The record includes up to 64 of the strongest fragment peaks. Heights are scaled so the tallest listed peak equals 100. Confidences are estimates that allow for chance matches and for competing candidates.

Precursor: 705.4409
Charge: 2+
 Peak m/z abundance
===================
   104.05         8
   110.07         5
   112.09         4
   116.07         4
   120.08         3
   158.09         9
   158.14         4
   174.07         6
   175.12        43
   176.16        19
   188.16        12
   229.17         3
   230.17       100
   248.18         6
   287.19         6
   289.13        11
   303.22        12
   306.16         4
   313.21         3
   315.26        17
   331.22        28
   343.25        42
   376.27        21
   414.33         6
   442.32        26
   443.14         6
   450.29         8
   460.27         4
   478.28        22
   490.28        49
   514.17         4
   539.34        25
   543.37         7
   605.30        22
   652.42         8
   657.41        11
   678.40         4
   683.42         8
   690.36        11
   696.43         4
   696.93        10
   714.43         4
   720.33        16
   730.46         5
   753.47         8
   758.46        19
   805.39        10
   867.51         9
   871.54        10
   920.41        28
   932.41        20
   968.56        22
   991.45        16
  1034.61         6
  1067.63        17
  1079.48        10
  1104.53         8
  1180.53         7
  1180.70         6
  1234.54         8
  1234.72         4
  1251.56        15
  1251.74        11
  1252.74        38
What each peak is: y1 (376.27); y2 (539.34); y3 (652.42); y4 (753.47); y5 (867.51); y6 (968.56); y7 (1067.63); b1 (343.25); b2 (442.32); b3 (543.37); b4 (657.41); b5 (758.46); b6 (871.54); b7 (1034.61); a1 (315.26); a2 (414.33); a5 (730.46); precursor-18^2 (696.43); precursor-17^2 (696.93); whole tag (230.17)
Best match: [+229.1629]-LVTNTIYK[+229.1629]
ID confidence: near certain, 99%
Molecular formula: C60[13C]8H114N12[15N]2O17
Calculated monoisotopic mass: 1408.8695 Da
Precursor error: -1.6 ppm
Backbone bonds with an ion: 7 of 7
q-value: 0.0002
Species: Nematostella vectensis
Measured neutral mass: 1408.867 Da
Residues the ladder does not order: none

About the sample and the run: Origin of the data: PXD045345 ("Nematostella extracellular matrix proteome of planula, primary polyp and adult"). Source organism: Nematostella vectensis. Sample details: material: decellularized mesoglea (extracellular matrix). The proteins were cleaved with trypsin. Instrument used: Q Exactive.